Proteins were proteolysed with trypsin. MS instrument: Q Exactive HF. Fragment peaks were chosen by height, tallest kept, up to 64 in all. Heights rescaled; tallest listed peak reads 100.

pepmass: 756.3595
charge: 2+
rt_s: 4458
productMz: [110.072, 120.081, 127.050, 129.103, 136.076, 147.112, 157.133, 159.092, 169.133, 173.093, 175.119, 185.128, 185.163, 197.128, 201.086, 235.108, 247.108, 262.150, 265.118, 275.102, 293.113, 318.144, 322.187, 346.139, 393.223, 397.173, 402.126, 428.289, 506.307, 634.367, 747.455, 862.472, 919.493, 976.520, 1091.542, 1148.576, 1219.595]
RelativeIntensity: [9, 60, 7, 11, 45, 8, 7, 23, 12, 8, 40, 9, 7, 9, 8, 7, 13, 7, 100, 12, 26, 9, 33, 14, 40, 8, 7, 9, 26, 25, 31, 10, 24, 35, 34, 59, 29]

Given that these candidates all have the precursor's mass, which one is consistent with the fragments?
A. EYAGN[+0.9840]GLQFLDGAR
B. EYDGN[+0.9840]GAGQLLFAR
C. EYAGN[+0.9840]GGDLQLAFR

Result: C, EYAGN[+0.9840]GGDLQLAFR. Ion types: b and y; matched: 7 for A, 6 for B and 13 for C.

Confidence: 99%
What each peak is: {"a2": 265.118, "Imm-F": 120.081, "y11": 1148.576, "Imm-Y": 136.076, "y3": 393.223, "y1": 175.119, "y9": 976.520, "y10": 1091.542, "y2": 322.187, "y6": 747.455, "y12": 1219.595, "b2": 293.113, "y4": 506.307, "y5": 634.367, "y8": 919.493, "b3-H2O": 346.139, "b2-H2O": 275.102, "y7": 862.472, "int LA": 185.128, "int LA-CO": 157.133, "int YA": 235.108}